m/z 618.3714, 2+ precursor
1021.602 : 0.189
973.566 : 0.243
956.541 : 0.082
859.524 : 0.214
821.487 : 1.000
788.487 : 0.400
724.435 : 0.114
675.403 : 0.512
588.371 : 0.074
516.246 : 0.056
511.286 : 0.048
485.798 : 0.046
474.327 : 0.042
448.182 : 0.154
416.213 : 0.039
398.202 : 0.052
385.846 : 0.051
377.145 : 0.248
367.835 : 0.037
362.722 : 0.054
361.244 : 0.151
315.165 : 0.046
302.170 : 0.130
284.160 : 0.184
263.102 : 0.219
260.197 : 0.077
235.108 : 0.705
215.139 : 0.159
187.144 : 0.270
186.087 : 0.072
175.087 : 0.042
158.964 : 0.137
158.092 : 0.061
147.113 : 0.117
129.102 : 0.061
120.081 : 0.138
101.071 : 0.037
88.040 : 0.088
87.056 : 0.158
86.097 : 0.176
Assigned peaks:
y6	724.44
y6^2+	362.72
y7 +P	821.49
y9 +SL	1021.60
b2 +TL	215.14
b3 +S	302.17
y1-NH3	158.09
b3-H2O	284.16
a2	187.14
imm(L/I)	86.10
Rank 1: TLSLPPIEIPR
Match probability: 90%
PTMs: none
Chemical formula: C57H98N14O16
Precursor error: -0.2 ppm
Bond coverage: 4 of 10
Neutral mass: 1234.728 Da

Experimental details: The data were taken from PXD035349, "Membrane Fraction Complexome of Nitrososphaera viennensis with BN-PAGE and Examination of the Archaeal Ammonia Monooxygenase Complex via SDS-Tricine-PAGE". The sample under study is from Nitrososphaera viennensis EN76. The sample: strain: EN76; material: membrane fraction; medium: freshwater medium with ammonium chloride and pyruvate; setting: continuous bioreactor culture; extract: n-dodecyl-beta-D-maltoside solubilised membrane proteins, gel bands. Protein digestion was performed with trypsin. Source instrument: Q Exactive HF. Fragment m/z values are singly charged equivalents where a charge could be assigned, and as recorded otherwise.